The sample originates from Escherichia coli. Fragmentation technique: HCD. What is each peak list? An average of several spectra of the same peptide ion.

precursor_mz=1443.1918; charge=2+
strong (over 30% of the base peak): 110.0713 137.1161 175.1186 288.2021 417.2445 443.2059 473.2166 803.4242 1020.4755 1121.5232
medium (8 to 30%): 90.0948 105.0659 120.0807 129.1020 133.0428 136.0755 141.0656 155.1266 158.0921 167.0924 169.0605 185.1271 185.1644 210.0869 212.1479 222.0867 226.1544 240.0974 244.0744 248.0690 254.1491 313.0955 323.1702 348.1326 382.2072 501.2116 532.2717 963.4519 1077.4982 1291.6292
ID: EIIHQQMGGLR(+10)SCMGLTGC(cam)GTIDELR
Posterior probability: 90%
Chemical formula: C111[13C]6H199N33[15N]4O39S4 | Share of listed intensity explained: 51% | Bond coverage: 9 of 25 | Source protein: Inosine-5'-monophosphate dehydrogenase (guaB, P0ADG7) | Residues: 429-454 | Order taken from the database: E1-M14, G15-L16, G20-I22
What each peak is:
1121.5232: y(10)
110.0713: imm(H)
417.2445: y(3)
1020.4755: y(9)
288.2021: y(2)
175.1186: y(1)
803.4242: y(7)
226.1544: int(R(+10)S-CO)
158.0921: y(1)-NH3
254.1491: int(R(+10)S)
1291.6292: y(12)
532.2717: y(4)
963.4519: y(8)
133.0428: imm(C(cam))